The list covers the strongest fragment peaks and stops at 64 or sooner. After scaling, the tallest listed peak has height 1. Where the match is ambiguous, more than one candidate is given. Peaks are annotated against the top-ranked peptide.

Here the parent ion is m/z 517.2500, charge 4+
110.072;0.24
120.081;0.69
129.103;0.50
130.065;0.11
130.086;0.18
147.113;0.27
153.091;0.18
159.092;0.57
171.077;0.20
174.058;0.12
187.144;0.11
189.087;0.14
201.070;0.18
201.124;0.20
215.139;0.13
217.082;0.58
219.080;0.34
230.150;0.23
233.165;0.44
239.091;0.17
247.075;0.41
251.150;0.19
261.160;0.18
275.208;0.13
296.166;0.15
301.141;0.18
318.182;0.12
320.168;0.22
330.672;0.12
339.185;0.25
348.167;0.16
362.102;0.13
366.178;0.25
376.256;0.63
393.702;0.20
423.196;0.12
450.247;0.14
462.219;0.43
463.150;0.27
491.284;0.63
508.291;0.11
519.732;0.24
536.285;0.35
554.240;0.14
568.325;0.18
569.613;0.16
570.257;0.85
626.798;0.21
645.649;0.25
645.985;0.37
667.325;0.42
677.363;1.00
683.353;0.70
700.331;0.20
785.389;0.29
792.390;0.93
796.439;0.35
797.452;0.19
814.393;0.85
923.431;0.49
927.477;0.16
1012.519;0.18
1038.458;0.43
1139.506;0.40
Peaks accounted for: 147.113 -> y1 +K, 275.208 -> y2 +K, 376.256 -> y3 +T, 491.284 -> y4 +D, 677.363 -> y5 +W, 339.185 -> y5(2+), 792.390 -> y6 +D, 923.431 -> y7 +M, 462.219 -> y7(2+), 1038.458 -> y8 +D, 519.732 -> y8(2+), 1139.506 -> y9 +T, 570.257 -> y9(2+), 626.798 -> y10(2+) +I, 700.331 -> y11(2+) +F, 785.389 -> y13(2+) +GL, 569.613 -> y14(3+) +H, 645.649 -> y16(3+) +DL, 247.075 -> b2 +MD, 554.240 -> b5 +LHG, 667.325 -> b6 +L, 814.393 -> b7 +F, 927.477 -> b8 +I, 129.103 -> y1-18, 130.086 -> y1-17, 330.672 -> y5-17(2+), 219.080 -> a2, 187.144 -> IT-28 internal, 189.087 -> TD-28 internal, 215.139 -> IT internal, 217.082 -> TD internal, 230.150 -> TK internal, 233.165 -> LF-28 internal, 251.150 -> LH internal, 261.160 -> LF internal, 318.182 -> GLF internal, 362.102 -> DMD internal, 366.178 -> DLH internal, 463.150 -> TDMD internal, 110.072 -> immonium H, 120.081 -> immonium F, 159.092 -> immonium W, 645.985 -> y16(3+) 13C
Best match: MDLHGLFITDMDWDTKK - very strong
Calculated mass: 2064.9649 Da; Share of listed intensity explained: 78%; Cleavages seen: 16 of 16; Source protein: Beta,beta-carotene 15,15'-dioxygenase (BCO1, Q9HAY6); Neutral mass: 2064.971 Da

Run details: In terms of species, the sample is from Homo sapiens. Fragmentation technique: HCD.